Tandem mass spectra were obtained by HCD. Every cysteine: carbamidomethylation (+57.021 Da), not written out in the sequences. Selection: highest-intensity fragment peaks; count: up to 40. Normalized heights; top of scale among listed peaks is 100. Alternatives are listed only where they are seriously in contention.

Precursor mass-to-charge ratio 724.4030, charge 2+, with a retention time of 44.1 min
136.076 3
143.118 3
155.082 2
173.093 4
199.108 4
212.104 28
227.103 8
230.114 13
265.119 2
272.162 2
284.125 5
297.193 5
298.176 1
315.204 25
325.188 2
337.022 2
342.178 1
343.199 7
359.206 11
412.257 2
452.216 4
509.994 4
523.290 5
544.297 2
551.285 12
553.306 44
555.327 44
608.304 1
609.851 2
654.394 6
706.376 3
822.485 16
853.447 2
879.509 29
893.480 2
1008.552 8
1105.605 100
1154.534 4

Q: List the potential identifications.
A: ATGLPEGPAVPVPSR (prob. 0.99)

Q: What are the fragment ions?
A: 359.206 = y3 | 555.327 = y5 | 654.394 = y6 | 822.485 = y8 | 879.509 = y9 | 1008.552 = y10 | 1105.605 = y11 | 553.306 = y11++ | 609.851 = y12++ | 173.093 = b2 | 230.114 = b3 | 343.199 = b4 | 893.480 = b10 | 342.178 = y3-NH3 | 544.297 = y11-H2O++ | 155.082 = b2-H2O | 212.104 = b3-H2O | 325.188 = b4-H2O | 551.285 = b6-H2O | 608.304 = b7-H2O | 315.204 = a4 | 199.108 = internal PE-CO | 227.103 = internal PE | 272.162 = internal TGL | 284.125 = internal PEG | 452.216 = internal PEGPA

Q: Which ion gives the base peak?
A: Assignment for m/z 1105.605: y11, i.e. the last 11 residues (PEGPAVPVPSR), charge 1+.

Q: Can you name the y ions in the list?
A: y3, y5, y6, y8, y9, y10, y11 and y12.

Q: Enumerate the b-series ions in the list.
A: b2, b3, b4 and b10.